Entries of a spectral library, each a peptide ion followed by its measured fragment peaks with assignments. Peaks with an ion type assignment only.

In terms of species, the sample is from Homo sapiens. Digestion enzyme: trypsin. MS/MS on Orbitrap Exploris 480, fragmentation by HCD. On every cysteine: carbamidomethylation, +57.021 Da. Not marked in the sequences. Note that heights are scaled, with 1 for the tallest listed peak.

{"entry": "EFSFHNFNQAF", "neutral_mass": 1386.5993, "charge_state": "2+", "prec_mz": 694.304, "Mz": [1151.5023,1024.4443,1023.4255,1006.4432,1005.4374,909.3957,891.3942,762.3163,744.3101,648.2733,576.2514,567.7422,567.2426,513.2218,512.2241,503.2162,249.1236,243.1082,237.1208,235.1084,207.1125,166.0858,120.0806,110.0710], "i": [0.164,0.225,0.420,0.159,0.150,0.174,0.319,0.190,0.314,0.138,0.193,0.263,0.179,0.147,0.130,0.246,0.345,0.108,0.251,0.204,0.162,0.586,1.000,0.225], "ann": ["b9","y8","b8","b8-H2O M+1","b8-H2O","b7","b7-H2O","b6","b6-H2O","b5","b9^2+","b9-NH3^2+","b9-H2O^2+","int(HNFN)","b8^2+","b8-H2O^2+","a2","int(NQ)","y2","int(FS)","int(FS-CO)","y1","F immonium","H immonium"]}
Assignment confidence: firm

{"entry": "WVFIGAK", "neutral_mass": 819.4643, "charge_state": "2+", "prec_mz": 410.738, "Mz": [634.3889,535.3221,402.2252,388.2544,318.1802,286.1551,275.1706,261.1603,258.1595,233.1647,218.1497,159.0913,147.1121,130.0863,129.1023,120.0807], "i": [0.895,1.000,0.473,0.318,0.131,0.154,0.458,0.085,0.747,0.086,0.069,0.682,0.252,0.100,0.151,0.391], "ann": ["y6","y5","precursor-NH3^2+","y4","int(FIG)","b2","y3","int(FI)","a2","int(FI-CO)","y2","W immonium","y1","y1-NH3","y1-H2O","F immonium"]}
Assignment confidence: firm